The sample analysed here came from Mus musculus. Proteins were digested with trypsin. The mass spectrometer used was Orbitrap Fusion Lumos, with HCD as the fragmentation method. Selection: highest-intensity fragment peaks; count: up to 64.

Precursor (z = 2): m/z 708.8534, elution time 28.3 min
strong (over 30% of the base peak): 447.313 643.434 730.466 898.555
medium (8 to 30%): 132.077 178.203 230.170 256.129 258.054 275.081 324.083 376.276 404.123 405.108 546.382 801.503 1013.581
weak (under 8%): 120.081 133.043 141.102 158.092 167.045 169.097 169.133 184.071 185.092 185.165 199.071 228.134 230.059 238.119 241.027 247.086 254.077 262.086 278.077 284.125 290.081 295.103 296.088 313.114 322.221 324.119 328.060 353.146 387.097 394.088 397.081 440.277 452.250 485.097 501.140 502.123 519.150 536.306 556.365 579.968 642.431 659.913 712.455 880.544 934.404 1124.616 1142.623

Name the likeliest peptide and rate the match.
NC(+57.02)EDPASPVAK(+229.16)
Chance of being right: 99%

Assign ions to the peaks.
643.434 is y_4; 898.555 is y_7; 447.313 is y_2; 730.466 is y_5; 376.276 is y_1; 275.081 is b_2; 230.170 is whole tag; 801.503 is y_6; 405.108 is int(C(+57.02)ED); 546.382 is y_3; 256.129 is int(PAS); 404.123 is b_3; 258.054 is b_2-NH3; 1013.581 is y_8; 519.150 is b_4; 247.086 is a_2; 169.097 is int(PA); 387.097 is b_3-NH3; 880.544 is y_7-H2O; 290.081 is int(C(+57.02)E); 1142.623 is y_9; 712.455 is y_5-H2O; 141.102 is int(PA-CO); 133.043 is imm C(cam); 502.123 is b_4-NH3; 238.119 is int(PAS-H2O); 262.086 is int(C(+57.02)E-CO); 185.092 is int(SP); 452.250 is int(PASPV); 1124.616 is y_9-H2O; 284.125 is int(DPA); 501.140 is b_4-H2O

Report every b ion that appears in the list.
b2, b3 and b4.

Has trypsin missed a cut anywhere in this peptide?
No missed cleavages.

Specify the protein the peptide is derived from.
tRNA-specific adenosine deaminase 1 (Adat1, Q9JHI2), residues 185 to 195.